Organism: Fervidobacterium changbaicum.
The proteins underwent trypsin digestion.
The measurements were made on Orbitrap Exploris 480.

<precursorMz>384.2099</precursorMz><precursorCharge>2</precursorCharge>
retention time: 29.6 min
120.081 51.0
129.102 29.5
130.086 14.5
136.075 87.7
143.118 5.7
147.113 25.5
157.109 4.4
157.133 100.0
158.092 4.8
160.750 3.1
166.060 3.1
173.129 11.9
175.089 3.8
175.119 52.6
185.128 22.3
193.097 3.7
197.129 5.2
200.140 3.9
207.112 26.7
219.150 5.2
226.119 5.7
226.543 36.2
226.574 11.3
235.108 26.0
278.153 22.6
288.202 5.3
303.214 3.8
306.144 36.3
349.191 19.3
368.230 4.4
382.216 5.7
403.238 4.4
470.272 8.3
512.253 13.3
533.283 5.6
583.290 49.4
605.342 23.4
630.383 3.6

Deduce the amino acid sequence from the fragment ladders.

The precursor is at m/z 384.2099, its charge is 2+, and its neutral mass is 766.405 Da.

Starting from water plus a proton (19.018), the y series reads from the C-terminus:
y1 147.113: +128.095 = K
y2 278.153: +131.040 = M
y3 349.191: +71.038 = A
y4 512.253: +163.062 = Y
y5 583.290: +71.037 = A
Whole peptide (MH+) minus the last y ion: 184.12 = a gap, perhaps A + L/I

What the steps support is {184.12}AYAMK; they leave the rest open.

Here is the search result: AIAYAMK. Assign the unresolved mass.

The gap of 184.12 is AI, calculated 184.121.
Whole peptide: calculated 766.405 Da, measured 766.405.

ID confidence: very high, 99%
Explained peaks: 147.113: y1+, 278.153: y2+, 349.191: y3+, 512.253: y4+, 583.290: y5+, 185.128: b2+, 129.102: y1-H2O+, 130.086: y1-NH3+, 157.133: a2+, 207.112: int(AY-CO), 235.108: int(AY), 306.144: int(AYA), 136.075: Imm-Y